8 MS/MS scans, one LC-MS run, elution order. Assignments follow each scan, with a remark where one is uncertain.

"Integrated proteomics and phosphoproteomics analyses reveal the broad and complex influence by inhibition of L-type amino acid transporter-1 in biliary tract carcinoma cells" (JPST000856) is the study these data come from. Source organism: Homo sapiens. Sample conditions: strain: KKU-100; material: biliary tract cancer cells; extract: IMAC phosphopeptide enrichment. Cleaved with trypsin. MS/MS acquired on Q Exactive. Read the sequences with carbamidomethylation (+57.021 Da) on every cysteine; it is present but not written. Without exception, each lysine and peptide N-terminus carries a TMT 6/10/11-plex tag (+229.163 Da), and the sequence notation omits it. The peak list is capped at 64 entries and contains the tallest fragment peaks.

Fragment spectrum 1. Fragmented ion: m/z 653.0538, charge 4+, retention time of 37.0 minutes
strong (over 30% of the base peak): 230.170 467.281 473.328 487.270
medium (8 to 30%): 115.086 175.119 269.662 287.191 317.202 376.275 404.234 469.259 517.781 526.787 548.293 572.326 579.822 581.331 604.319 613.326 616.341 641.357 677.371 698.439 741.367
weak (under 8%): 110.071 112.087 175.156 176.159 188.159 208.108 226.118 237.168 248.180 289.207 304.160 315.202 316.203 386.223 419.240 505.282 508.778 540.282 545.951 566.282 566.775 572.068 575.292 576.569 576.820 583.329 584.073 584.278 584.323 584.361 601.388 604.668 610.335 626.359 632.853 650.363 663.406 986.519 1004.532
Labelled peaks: 112.087: imm(R-NH3), 230.170: intact tag, 237.168: y_2++, 289.207: a_1, 317.202: b_1, 376.275: y_1, 386.223: b_2-H2O, 404.234: b_2, 419.240: b_6-H3PO4++, 473.328: y_2, 487.270: b_3-H3PO4, 566.775: b_8-H3PO4++, 584.323: b_4-H3PO4, 584.361: y_3-NH3, 601.388: y_3, 641.357: y_10-H3PO4++, 698.439: y_4
Peptide candidates:
- SST[Phospho]PPRQS[Phospho]PSRSSS[Phospho]PQPK, probability 30%
- SST[Phospho]PPRQS[Phospho]PSRS[Phospho]SSPQPK, probability 10%
- SST[Phospho]PPRQS[Phospho]PS[Phospho]RSSSPQPK, probability 10%
- SST[Phospho]PPRQS[Phospho]PSRSS[Phospho]SPQPK, probability 10%
The fragments leave the site open.

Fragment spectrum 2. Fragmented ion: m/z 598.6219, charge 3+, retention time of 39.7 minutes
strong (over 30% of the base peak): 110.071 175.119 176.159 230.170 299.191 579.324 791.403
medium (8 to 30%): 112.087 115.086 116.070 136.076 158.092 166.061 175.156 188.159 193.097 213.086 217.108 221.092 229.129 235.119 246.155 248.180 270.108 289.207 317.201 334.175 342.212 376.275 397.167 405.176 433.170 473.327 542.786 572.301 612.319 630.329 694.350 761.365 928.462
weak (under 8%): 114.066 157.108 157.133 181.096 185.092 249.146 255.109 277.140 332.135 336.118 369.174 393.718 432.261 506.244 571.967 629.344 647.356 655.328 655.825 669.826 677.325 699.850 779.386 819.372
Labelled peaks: 110.071: imm(H), 112.087: imm(R-NH3), 136.076: imm(Y), 157.108: y_1-H2O, 158.092: y_1-NH3, 175.119: y_1, 185.092: int PD-CO, 193.097: int GY-CO, 213.086: int PD, 221.092: int GY, 229.129: y_2-NH3, 230.170: intact tag, 235.119: int HP, 246.155: y_2, 270.108: int PDG, 334.175: int GYL, 336.118: int DGY, 342.212: y_3-NH3, 369.174: a_1, 397.167: b_1, 433.170: int PDGY, 506.244: int DRHP, 542.786: y_9++, 579.324: y_5, 612.319: b_4-H3PO4, 677.325: y_6-NH3, 694.350: y_6, 791.403: y_7, 928.462: y_8
Peptide candidates:
- S[Phospho]PTDRHPDGYLAR, probability 90%
- SPT[Phospho]DRHPDGYLAR, probability 5%
The fragments leave the site open.
Mods: phosphorylation on S1
Monoisotopic mass: 1792.8461 Da
Matched intensity: 63%
Species: Homo sapiens
Order not fixed by the main ion series: P2-D4, G9-L11

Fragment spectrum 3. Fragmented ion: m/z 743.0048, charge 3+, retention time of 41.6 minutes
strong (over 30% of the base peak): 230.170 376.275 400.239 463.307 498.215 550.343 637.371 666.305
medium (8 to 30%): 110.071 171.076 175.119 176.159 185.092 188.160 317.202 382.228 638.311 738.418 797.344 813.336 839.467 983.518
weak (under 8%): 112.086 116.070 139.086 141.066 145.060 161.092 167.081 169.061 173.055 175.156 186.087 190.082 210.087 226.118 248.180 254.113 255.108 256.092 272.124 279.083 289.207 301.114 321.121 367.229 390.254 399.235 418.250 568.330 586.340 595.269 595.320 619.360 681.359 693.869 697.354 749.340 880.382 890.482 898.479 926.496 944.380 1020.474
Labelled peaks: 145.060: int GS, 186.087: int GQ, 230.170: intact tag, 279.083: int MM[Oxidation], 289.207: a_1, 317.202: b_1, 376.275: y_1, 400.239: b_2-H3PO4, 463.307: y_2, 498.215: b_2, 550.343: y_3, 568.330: b_4-H3PO4, 595.269: b_3, 619.360: y_4-H2O, 637.371: y_4, 638.311: a_4, 666.305: b_4, 738.418: y_5, 797.344: b_5, 839.467: y_6, 880.382: b_6-CH4SO, 926.496: y_7, 944.380: b_6, 983.518: y_8
Peptide candidates:
- ST[Phospho]PAMM[Oxidation]NGQGSTTSSSK selected as M+1, probability 90%
- S[Phospho]TPAMM[Oxidation]N[Deamidated]GQGSTTSSSK, probability 5%
Mods: phosphorylation on T2 and oxidation on M6
Monoisotopic mass: 2225.0111 Da
Matched intensity: 68%
Species: Homo sapiens
Order not fixed by the main ion series: N7-Q9

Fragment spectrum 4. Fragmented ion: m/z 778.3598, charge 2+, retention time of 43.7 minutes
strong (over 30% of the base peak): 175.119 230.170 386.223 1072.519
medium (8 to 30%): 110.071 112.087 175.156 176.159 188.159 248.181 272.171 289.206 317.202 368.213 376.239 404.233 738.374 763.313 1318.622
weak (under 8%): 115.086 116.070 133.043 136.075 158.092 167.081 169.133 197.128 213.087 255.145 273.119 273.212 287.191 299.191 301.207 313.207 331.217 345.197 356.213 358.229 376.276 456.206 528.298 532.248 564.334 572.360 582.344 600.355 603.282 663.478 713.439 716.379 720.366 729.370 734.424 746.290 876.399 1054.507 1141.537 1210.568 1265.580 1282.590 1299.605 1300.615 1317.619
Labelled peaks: 112.087: imm(R-NH3), 133.043: imm(C(cam)), 158.092: y_1-NH3, 175.119: y_1, 230.170: intact tag, 273.119: y_2-NH3, 289.206: a_1, 317.202: b_1, 386.223: b_2-H3PO4, 456.206: a_2, 532.248: y_5, 582.344: b_4-H3PO4, 603.282: y_6, 729.370: precursor-H3PO4++, 746.290: y_7-NH3, 763.313: y_7, 876.399: y_8, 1054.507: y_10-H2O, 1072.519: y_10, 1141.537: y_11-H3PO4
Peptide candidates:
- SS[Phospho]PVICAGGQDR, probability 99%
Mods: phosphorylation on S2
Monoisotopic mass: 1554.7064 Da
Matched intensity: 52%
Species: Homo sapiens
Order not fixed by the main ion series: P3-V4, G8-D11

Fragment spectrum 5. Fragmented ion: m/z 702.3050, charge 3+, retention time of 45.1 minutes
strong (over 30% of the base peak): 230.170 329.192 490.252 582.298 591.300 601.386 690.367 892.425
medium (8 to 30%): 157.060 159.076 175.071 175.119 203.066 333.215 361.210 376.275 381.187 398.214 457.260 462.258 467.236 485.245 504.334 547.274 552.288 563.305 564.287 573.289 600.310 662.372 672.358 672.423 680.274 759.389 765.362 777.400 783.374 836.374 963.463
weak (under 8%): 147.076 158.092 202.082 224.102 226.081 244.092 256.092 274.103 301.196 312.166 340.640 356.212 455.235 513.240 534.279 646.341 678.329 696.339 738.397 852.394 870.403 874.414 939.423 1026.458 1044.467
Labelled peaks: 147.076: int SS-CO, 157.060: int SS-H2O, 158.092: y_1-NH3, 159.076: int AS, 175.071: int SS, 175.119: y_1, 202.082: int SN, 230.170: intact tag, 312.166: y_3-NH3, 329.192: y_3, 333.215: a_1, 340.640: y_6++, 361.210: b_1, 398.214: y_4-H3PO4, 462.258: a_2, 485.245: y_5-H3PO4, 490.252: b_2, 563.305: a_3, 573.289: b_3-H2O, 582.298: y_6-H3PO4, 591.300: b_3, 662.372: a_4, 672.358: b_4-H2O, 680.274: y_6, 690.367: b_4, 696.339: y_7-H3PO4, 759.389: b_5-H2O, 777.400: b_5, 783.374: y_8-H3PO4, 870.403: y_9-H3PO4, 874.414: b_6-NH3, 1044.467: y_11-H3PO4
Peptide candidates:
- METVSNASSSSNPSS[Phospho]PGR selected as M+1, probability 90%
Mods: phosphorylation on S15
Monoisotopic mass: 2102.9143 Da
Matched intensity: 64%
Species: Homo sapiens
Order not fixed by the main ion series: N6-N12, P13-S15, P16-G17

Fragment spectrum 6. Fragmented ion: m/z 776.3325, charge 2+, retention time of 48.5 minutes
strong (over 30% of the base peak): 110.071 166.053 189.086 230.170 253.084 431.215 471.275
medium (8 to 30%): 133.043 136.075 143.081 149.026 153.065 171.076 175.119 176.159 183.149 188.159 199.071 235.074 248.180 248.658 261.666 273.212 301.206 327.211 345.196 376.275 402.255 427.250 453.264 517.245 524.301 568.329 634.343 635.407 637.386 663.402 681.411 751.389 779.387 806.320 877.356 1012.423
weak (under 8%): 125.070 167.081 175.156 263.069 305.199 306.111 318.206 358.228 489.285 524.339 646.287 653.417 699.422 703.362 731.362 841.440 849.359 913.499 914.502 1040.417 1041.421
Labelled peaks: 133.043: imm(C(cam)), 166.053: y_1, 189.086: y_2-CH4SO, 230.170: intact tag, 235.074: y_2-H2O, 253.084: y_2, 273.212: a_1, 301.206: b_1, 306.111: y_3-H2O, 402.255: b_2, 471.275: b_3-H3PO4, 568.329: b_4-H3PO4, 681.411: b_5-H3PO4, 751.389: a_5, 779.387: b_5, 841.440: b_6-H3PO4
Peptide candidates:
- ATS[Phospho]PLCTSTASM[Oxidation], probability 95%
Mods: phosphorylation on S3 and oxidation on M12
Monoisotopic mass: 1550.6561 Da
Matched intensity: 46%
Species: Homo sapiens
Order not fixed by the main ion series: S3-L5, C6-A10

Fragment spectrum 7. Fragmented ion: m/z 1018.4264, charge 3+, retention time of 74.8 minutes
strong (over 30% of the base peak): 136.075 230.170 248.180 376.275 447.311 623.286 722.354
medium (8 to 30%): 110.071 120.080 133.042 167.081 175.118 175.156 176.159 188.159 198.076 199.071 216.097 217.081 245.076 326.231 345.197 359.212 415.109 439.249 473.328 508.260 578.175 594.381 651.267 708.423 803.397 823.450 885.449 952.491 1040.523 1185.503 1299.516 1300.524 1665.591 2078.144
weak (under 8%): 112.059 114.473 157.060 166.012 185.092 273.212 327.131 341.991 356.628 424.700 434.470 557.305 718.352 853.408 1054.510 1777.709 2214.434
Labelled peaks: 120.080: imm(F), 133.042: imm(C(cam)), 136.075: imm(Y), 199.071: int ES-H2O, 216.097: int SQ, 217.081: int ES, 230.170: intact tag, 245.076: int ED, 345.197: b_1, 376.275: y_1, 447.311: y_2, 508.260: b_2, 594.381: y_3, 623.286: b_3, 708.423: y_4, 722.354: b_4, 823.450: y_5, 952.491: y_6
Peptide candidates:
- DYDVYS[Phospho]DNDICSQESEDNFAK selected as M+1, probability 35%
- DYDVYSDNDICSQES[Phospho]EDNFAK selected as M+1, probability 30%
- DYDVYSDNDICS[Phospho]QESEDNFAK selected as M+1, probability 15%
- DYDVY[Phospho]SDNDICSQESEDNFAK selected as M+1, probability 10%
The fragments leave the site open.
Species: Homo sapiens

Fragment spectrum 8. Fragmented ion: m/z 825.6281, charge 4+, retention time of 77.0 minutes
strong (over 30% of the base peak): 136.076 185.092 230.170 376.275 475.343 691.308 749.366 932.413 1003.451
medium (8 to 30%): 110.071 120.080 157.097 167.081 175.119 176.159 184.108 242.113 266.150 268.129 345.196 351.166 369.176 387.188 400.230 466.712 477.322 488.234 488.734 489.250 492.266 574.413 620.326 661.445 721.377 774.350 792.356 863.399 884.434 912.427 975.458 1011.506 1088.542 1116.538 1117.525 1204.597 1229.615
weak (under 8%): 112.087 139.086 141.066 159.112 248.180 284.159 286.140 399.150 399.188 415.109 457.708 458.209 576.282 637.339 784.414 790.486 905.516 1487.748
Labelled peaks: 157.097: int PS-CO, 167.081: int PS-H2O, 185.092: int PS, 230.170: intact tag, 266.150: int PSV-H2O, 268.129: int PST-H2O, 284.159: int PSV, 286.140: int PST, 345.196: b_1, 376.275: y_1, 387.188: int PSTT, 399.188: int PSVD, 475.343: y_2, 489.250: b_3, 574.413: y_3, 576.282: b_4, 661.445: y_4, 691.308: b_5, 774.350: b_6-H2O, 790.486: y_5, 792.356: b_6, 863.399: b_7, 905.516: y_6, 932.413: b_8-H3PO4, 1003.451: b_9-H3PO4, 1116.538: b_10-H3PO4, 1204.597: y_9-H3PO4, 1229.615: b_11-H3PO4, 1487.748: y_12-H3PO4
Peptide candidates:
- DSGSDTAS[Phospho]AIIPSTTPSVDS[Phospho]DDESVVK selected as M+1, probability 40%
- DSGSDTAS[Phospho]AIIPSTT[Phospho]PSVDSDDESVVK selected as M+1, probability 25%
- DSGSDTAS[Phospho]AIIPSTTPS[Phospho]VDSDDESVVK selected as M+1, probability 15%
- DSGSDTAS[Phospho]AIIPS[Phospho]TTPSVDSDDESVVK selected as M+1, probability 10%
The fragments leave the site open.
Species: Homo sapiens